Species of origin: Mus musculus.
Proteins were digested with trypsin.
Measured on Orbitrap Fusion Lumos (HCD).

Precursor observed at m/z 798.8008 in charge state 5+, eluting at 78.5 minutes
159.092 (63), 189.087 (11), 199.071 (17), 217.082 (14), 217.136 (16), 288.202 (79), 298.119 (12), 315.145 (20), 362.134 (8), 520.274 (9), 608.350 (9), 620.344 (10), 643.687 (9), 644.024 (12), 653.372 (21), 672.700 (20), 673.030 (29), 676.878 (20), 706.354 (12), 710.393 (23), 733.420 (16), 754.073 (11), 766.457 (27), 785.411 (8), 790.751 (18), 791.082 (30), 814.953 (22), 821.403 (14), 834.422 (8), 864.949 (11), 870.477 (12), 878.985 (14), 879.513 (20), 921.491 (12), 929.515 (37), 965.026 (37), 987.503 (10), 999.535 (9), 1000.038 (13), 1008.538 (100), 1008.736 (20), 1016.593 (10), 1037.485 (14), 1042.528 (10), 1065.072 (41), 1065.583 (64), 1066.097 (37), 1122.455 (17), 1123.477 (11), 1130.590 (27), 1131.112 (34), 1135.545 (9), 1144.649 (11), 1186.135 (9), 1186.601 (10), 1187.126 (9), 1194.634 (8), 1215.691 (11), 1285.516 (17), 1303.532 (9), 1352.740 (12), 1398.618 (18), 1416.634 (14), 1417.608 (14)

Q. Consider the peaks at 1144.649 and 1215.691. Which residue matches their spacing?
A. The interval measures 71.042 and matches alanine (A), residue mass 71.037.

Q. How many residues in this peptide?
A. It contains 33 residues.

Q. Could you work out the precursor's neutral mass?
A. 3988.968 Da, found by subtracting 1.00728 from the m/z and multiplying the difference by 5.

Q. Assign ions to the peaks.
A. 288.20 y2+ +LR, 653.37 y5+ +HLD, 766.46 y6+ +L, 1016.59 y8+ +HI, 1144.65 y9+ +Q, 1215.69 y10+ +A, 608.35 y10++, 1352.74 y11+ +H, 676.88 y11++, 733.42 y12++ +L, 814.95 y13++ +Y, 878.99 y14++ +Q, 929.52 y15++ +T, 965.03 y16++ +A, 643.69 y16+++, 1008.54 y17++ +S, 672.70 y17+++, 1065.07 y18++ +L, 710.39 y18+++, 1130.59 y19++ +M, 754.07 y19+++, 1194.63 y20++ +Q, 217.08 b2+ +ES, 1303.53 b11+, 1416.63 b12+ +L, 870.48 y14-NH3++, 999.54 y17-H2O++, 1000.04 y17-NH3++, 1186.14 y20-NH3++, 199.07 b2-H2O+, 362.13 b3-H2O+, 1122.46 b10-H2O+, 1285.52 b11-H2O+, 1398.62 b12-H2O+, 189.09 a2+, 315.15 internal WQ, 520.27 internal KDYL, 159.09 imm W, 644.02 y16+++ isotope, 673.03 y17+++ isotope, 1065.58 y18++ isotope

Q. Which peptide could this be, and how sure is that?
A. ESYSESDVKDYLWQMLSATQYLHAQHILHLDLR (confidence 90%)